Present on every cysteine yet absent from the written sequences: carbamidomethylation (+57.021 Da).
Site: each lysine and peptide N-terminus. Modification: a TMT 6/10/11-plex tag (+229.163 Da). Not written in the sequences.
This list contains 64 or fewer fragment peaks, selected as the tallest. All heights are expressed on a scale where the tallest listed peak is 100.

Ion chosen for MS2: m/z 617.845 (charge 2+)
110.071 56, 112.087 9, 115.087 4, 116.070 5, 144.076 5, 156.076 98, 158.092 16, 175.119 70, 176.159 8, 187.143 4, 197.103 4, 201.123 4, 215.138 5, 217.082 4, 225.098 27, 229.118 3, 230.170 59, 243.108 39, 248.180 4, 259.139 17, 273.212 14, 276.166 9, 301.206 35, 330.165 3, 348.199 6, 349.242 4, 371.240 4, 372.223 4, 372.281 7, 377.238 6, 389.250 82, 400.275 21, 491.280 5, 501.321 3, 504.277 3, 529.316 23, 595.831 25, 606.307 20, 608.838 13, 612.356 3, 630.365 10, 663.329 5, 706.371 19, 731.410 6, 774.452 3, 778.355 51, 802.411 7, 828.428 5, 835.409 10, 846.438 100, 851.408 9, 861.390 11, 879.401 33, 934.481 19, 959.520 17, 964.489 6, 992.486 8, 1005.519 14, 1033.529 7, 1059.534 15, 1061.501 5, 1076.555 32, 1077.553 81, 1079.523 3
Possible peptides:
#1 AVETTDLTR	99%
Modifications: only the fixed ones | Elemental formula: C49[13C]4H92N13[15N]O19 | Calculated monoisotopic mass: 1233.6768 Da | Bond coverage: 8 of 8 | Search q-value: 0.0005 | Protein: USP domain-containing protein (NEMVEDRAFT_v1g223349, A7T7F6) | Residues: 32-40 | Neutral mass: 1233.675 Da
Assignments: 112.087 [imm R-NH3], 158.092 [y1-NH3], 175.119 [y1], 187.143 [internal LT-CO], 201.123 [internal VE-CO], 215.138 [internal LT], 217.082 [internal TD], 229.118 [internal VE], 230.170 [whole tag], 259.139 [y2-NH3], 273.212 [a1], 276.166 [y2], 301.206 [b1], 330.165 [internal VET], 371.240 [y3-H2O], 372.223 [y3-NH3], 372.281 [a2], 389.250 [y3], 400.275 [b2], 501.321 [a3], 504.277 [y4], 529.316 [b3], 608.838 [prec-H2O 2+], 612.356 [b4-H2O], 630.365 [b4], 706.371 [y6], 731.410 [b5], 828.428 [b6-H2O], 835.409 [y7], 846.438 [b6], 934.481 [y8], 959.520 [b7]

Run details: This sample is of Nematostella vectensis origin. Sample conditions: material: decellularized mesoglea (extracellular matrix). Digestion: trypsin. The instrument in this experiment was Q Exactive.